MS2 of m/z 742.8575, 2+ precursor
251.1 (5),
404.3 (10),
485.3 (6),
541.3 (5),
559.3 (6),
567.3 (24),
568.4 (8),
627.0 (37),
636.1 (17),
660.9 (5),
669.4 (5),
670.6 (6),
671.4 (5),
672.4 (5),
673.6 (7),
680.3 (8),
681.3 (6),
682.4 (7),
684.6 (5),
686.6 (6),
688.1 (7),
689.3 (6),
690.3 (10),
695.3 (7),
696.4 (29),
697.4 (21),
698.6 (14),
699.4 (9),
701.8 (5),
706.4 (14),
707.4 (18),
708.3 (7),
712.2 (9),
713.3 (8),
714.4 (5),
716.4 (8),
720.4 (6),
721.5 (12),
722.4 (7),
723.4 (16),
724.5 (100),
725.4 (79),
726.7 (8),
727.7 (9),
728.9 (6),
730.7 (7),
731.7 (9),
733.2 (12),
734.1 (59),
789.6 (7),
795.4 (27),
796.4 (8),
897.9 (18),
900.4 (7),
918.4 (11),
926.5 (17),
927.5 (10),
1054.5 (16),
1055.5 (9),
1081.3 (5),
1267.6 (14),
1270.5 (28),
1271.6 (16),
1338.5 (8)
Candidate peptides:
  LTSEQMVEYWAK: 99%
Modified residues: none | Elemental formula: C67H101N15O21S | Intensity explained: 43% | Backbone bonds with an ion: 9 of 11 | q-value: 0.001 | Taxon: Borreliella burgdorferi | Order taken from the database: L1-T2, S3-E4
Peaks accounted for: 734.1 precursor-H2O 2+, 627.0 y(10)-H2O 2+, 696.4 y(5), 1270.5 y(10), 795.4 y(6), 567.3 y(4), 636.1 y(10) 2+, 926.5 y(7), 1271.6 y(10) iso1, 1054.5 y(8), 1267.6 b(10), 918.4 b(8), 927.5 y(7) iso1, 404.3 y(3), 690.3 b(6), 1055.5 y(8) iso1, 568.4 y(4) iso1, 796.4 y(6) iso1, 1338.5 b(11), 900.4 b(8)-H2O, 559.3 b(5), 672.4 b(6)-H2O, 541.3 b(5)-H2O

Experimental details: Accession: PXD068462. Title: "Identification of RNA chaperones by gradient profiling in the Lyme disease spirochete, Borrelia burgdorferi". Sample species: Borreliella burgdorferi. Cell lysate separated on 10-40% glycerol gradient into 20 fractions; filter-aided SDS/urea digestion with trypsin, C18 desalting; nanoAcquity BEH C18 nanoLC, LTQ Orbitrap Velos, top-10 data-dependent CID, label-free. Conditions of this sample: run type: fraction series; strain: B31-5A4; material: cell lysate; medium: BSK-II medium; extract: glycerol gradient 10-40% fraction; fraction: fraction 5. Protein cleavage by trypsin. MS2 spectra: CID, acquired on LTQ Orbitrap Velos. MS2 resolution: low (0.5 m/z tolerance).